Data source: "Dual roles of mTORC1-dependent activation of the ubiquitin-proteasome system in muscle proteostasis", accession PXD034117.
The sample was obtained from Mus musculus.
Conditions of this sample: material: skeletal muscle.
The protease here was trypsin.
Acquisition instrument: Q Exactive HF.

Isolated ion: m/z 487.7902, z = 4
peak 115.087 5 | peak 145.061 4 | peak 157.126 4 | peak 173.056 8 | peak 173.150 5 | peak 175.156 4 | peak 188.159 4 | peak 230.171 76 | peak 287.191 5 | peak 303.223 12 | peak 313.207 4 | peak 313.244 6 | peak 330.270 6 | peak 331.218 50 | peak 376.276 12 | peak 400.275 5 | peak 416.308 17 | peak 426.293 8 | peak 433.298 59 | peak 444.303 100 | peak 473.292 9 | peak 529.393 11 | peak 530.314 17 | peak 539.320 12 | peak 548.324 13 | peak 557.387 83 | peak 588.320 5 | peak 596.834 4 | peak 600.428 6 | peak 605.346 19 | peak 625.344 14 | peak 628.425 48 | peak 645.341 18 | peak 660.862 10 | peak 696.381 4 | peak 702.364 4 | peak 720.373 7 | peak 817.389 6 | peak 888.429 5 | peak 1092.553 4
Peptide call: (tmt)-TLLAAGDK(tmt)DGDGK(tmt)
Chance of being right: 99%
Calculated mass: 1947.1245 Da; Precursor mass error: +3.7 ppm; Explained intensity: 91%; Bond coverage: 12 of 12; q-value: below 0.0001; Measured neutral mass: 1947.132 Da; Stretches of unproven order: none
Peak annotations: internal-GD-CO = 145.061; internal-GD = 173.056; intact tag = 230.171; a1 = 303.223; b1 = 331.218; y1 = 376.276; a2 = 416.308; b2-H2O = 426.293; y2 = 433.298; b2 = 444.303; internal-DK(tmt) = 473.292; a3 = 529.393; y3-H2O = 530.314; y6^2 = 539.320; y3 = 548.324; b3 = 557.387; y4-NH3 = 588.320; y7^2 = 596.834; a4 = 600.428; y4 = 605.346; y8^2 = 625.344; b4 = 628.425; internal-GDK(tmt)D = 645.341; y9^2 = 660.862; y10^2 = 696.381; y5-H2O = 702.364; y5 = 720.373